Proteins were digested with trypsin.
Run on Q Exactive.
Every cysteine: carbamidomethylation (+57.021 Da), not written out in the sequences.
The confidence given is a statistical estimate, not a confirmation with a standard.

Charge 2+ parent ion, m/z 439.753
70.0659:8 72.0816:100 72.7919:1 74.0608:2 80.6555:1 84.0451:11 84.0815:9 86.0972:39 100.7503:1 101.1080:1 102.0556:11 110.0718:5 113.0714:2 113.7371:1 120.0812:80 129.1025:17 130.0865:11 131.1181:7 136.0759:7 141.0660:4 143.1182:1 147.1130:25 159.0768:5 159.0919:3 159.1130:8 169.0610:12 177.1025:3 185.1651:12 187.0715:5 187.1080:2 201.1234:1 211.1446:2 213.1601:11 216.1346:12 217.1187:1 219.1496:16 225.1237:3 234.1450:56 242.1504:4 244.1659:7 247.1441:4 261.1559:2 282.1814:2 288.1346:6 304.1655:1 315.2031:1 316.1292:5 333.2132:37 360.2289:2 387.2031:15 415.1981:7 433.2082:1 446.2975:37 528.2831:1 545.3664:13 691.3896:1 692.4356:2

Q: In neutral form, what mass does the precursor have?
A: 877.491 Da, found by subtracting 1.00728 from the m/z and multiplying the difference by 2.

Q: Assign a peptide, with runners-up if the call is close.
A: EGFVIVSK
Est. probability: 0.99

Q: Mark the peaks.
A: immonium V at 72.0816, immonium E-H2O at 84.0451, immonium K-NH3 at 84.0815, immonium L/I at 86.0972, immonium K at 101.1080, a1 at 102.0556, immonium F at 120.0812, y1-H2O at 129.1025, y1-NH3 at 130.0865, y1 at 147.1130, a2 at 159.0768, internal-VS-CO at 159.1130, b2-H2O at 169.0610, internal-VI-CO at 185.1651, b2 at 187.0715, internal-VS at 187.1080, internal-VI at 213.1601, y2-H2O at 216.1346, y2-NH3 at 217.1187, internal-FV-CO at 219.1496, y2 at 234.1450, internal-FV at 247.1441, internal-GFV at 304.1655, y3-H2O at 315.2031, b3-H2O at 316.1292, y3 at 333.2132, internal-FVI at 360.2289, b4-H2O at 415.1981, b4 at 433.2082, y4 at 446.2975, b5-H2O at 528.2831, y5 at 545.3664, y6 at 692.4356

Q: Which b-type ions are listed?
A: b2 and b4.

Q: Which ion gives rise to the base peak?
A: The m/z 72.0816 peak is immonium V, meaning the immonium ion of valine.

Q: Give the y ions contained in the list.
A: y1, y2, y3, y4, y5 and y6.